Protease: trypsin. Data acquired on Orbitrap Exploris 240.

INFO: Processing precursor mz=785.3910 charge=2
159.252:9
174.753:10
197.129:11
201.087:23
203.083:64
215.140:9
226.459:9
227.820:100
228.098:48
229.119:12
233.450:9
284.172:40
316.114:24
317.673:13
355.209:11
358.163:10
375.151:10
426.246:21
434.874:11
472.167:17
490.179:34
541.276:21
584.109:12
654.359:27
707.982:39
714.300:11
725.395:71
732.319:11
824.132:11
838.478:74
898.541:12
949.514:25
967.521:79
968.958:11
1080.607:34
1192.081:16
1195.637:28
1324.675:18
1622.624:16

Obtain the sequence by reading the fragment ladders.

The precursor ion at m/z 785.3910 carries charge 2+, so its neutral mass is 1568.767 Da.

y series, reading in from the C-terminus, initial value water plus a proton (19.018):
y2 284.172: +265.154 = a mass that would fit H + K
y3 355.209: +71.037 = A
y4 426.246: +71.037 = A
y5 541.276: +115.030 = D
y6 654.359: +113.083 = L/I
y7 725.395: +71.036 = A
y8 838.478: +113.083 = L/I
y9 967.521: +129.043 = E
y10 1080.607: +113.086 = L/I
y11 1195.637: +115.030 = D
y12 1324.675: +129.038 = E
From the end of the y ladder to the whole peptide (MH+): 245.10 = a mass that would fit M + N

From the N-terminus, the b series, with one proton (1.007) as its origin:
b 375.151: +374.144 = a stretch that the mass alone does not identify
b 490.179: +115.028 = D

Together the steps give <245.10>EDLELALDAA<265.154>, with each open stretch written as its mass. I and L are not distinguished.

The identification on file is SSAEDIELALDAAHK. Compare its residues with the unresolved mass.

245.10 = SSA (calculated 245.101)
265.154 = HK (calculated 265.154)
Total: 1568.768 Da calculated, 1568.767 Da from the precursor.

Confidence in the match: 99%
Labelled peaks:
* 284.172 = y2
* 355.209 = y3
* 426.246 = y4
* 541.276 = y5
* 654.359 = y6
* 725.395 = y7
* 838.478 = y8
* 967.521 = y9
* 1080.607 = y10
* 1195.637 = y11
* 1324.675 = y12
* 375.151 = b4
* 490.179 = b5
* 949.514 = y9-H2O
* 228.098 = b3-H2O
* 472.167 = b5-H2O
* 714.300 = b7-H2O
* 201.087 = AE internal
* 229.119 = DI internal
* 316.114 = AED internal
* 358.163 = EDI internal